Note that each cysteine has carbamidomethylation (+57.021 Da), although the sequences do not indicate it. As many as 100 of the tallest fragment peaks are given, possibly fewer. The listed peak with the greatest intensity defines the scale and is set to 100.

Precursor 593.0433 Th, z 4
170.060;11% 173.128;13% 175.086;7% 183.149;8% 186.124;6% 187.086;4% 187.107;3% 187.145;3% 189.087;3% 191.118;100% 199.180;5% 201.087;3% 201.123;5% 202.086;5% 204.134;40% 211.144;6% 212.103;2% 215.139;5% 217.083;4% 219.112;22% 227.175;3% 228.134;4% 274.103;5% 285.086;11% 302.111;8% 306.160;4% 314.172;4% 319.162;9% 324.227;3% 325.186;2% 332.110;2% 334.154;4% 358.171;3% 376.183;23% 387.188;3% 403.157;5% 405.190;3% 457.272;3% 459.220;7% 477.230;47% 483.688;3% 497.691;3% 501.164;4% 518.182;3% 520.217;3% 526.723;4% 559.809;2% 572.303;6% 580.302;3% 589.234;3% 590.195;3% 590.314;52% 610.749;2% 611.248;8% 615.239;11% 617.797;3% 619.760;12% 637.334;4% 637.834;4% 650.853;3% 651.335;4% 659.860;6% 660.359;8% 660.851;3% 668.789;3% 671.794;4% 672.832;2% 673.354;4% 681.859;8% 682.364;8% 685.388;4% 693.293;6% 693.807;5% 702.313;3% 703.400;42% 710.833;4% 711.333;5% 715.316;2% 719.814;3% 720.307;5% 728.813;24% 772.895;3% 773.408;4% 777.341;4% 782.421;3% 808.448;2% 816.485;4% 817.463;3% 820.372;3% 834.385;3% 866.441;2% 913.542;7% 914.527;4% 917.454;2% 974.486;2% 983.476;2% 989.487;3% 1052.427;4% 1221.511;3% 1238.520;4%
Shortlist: {"AFWDTDASLAEINPLILTGDGK + a sodium ion in place of a proton (+21.982 Da) (site open)": "90%"}
From protein: Succinate--CoA ligase [ADP-forming] subunit beta (sucC, Q1LR71) | Organism: Cupriavidus metallidurans | Neutral mass: 2368.144 Da
Annotated peaks:
a2	191.12
y6	590.31
y5	477.23
y7	703.40
y2	204.13
y4	376.18
b2	219.11
int(SL-CO)	173.13
y3	319.16
y13++ isotope	682.36
y13++	681.86
int(PL-CO)	183.15
int(WD)	302.11
y9	913.54
y5-H2O	459.22
int(PL)	211.14
y2-H2O	186.12
y6-H2O	572.30
int(LI-CO)	199.18
int(SL)	201.12
int(DAS)	274.10
int(LT)	215.14
y7-H2O	685.39
y8	816.49
int(FW)	334.15
y13-NH3++	673.35
int(IN)	228.13
int(FW-CO)	306.16
int(DT)	217.08
y12-NH3++	637.83
y12-H2O++	637.33
y15-NH3++	773.41
b3	405.19
int(LI)	227.18
y4-H2O	358.17
int(DASL)	387.19
int(DT-CO)	189.09
y9++	457.27
int(PLI)	324.23
b4	520.22
int(LT-CO)	187.15
y2-NH3	187.11
int(DTD)	332.11
y19-NH3++	974.49
int(INP)	325.19
int(NP)	212.10
y17-NH3++	866.44

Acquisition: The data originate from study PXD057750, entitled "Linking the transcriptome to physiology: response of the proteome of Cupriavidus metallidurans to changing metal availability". The sample derives from Cupriavidus metallidurans CH34. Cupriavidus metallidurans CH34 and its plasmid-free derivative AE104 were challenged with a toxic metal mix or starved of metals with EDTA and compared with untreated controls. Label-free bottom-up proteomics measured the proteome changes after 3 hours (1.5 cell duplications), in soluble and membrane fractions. Conditions of this sample: medium: Tris-buffered mineral salt medium with sodium gluconate. The protease used was trypsin. MS2 spectra: HCD, acquired on Orbitrap Exploris 480.